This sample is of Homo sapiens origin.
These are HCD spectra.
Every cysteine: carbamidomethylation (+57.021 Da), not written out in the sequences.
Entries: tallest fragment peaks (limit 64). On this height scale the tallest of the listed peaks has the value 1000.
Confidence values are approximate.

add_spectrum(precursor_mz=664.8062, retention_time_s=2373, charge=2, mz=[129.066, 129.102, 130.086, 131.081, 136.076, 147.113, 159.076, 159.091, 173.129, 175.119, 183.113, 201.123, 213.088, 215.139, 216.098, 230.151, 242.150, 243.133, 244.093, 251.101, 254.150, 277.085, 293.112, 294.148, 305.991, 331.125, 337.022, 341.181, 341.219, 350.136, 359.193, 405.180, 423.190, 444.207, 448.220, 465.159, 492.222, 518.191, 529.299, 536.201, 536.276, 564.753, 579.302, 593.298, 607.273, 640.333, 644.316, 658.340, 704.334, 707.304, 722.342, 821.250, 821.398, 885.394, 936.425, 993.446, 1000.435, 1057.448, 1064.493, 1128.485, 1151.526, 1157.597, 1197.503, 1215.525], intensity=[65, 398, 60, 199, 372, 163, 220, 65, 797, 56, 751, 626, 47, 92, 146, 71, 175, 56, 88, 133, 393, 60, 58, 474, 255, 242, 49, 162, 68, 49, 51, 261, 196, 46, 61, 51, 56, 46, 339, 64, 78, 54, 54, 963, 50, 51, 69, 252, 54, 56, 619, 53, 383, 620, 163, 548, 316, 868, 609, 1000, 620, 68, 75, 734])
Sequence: ISAGDYEGLEM[+15.9949]K [very strong]
Chemical formula: C56H89N13O22S; Explained intensity: 88%; Bond coverage: 11 of 11; Organism: Homo sapiens; Order not fixed by the main ion series: none
Peaks accounted for: 1128.485 y10; 593.298 y5; 1057.448 y9; 173.129 a2; 183.113 b2-18; 1215.525 y11; 201.123 b2; 885.394 y7; 1151.526 y11-64; 722.342 y6; 1064.493 y10-64; 993.446 y9-64; 294.148 y2; 129.102 y1-18; 254.150 b3-18; 136.076 Y immonium; 529.299 y5-64; 1000.435 y8; 405.180 y3-18; 658.340 y6-64; 331.125 internal SAGD; 159.076 internal SA; 131.081 internal SA-28; 423.190 y3; 147.113 y1; 936.425 y8-64; 216.098 internal SAG; 215.139 internal LE-28; 244.093 internal AGD; 536.276 y4; 1197.503 y11-18; 230.151 y2-64; 129.066 internal AG; 130.086 y1-17; 277.085 internal EM[+15.9949]; 293.112 internal YE; 243.133 internal LE; 564.753 y10^2+; 704.334 y6-18; 465.159 internal GDYE; 359.193 y3-64; 607.273 b6; 350.136 internal YEG; 444.207 b5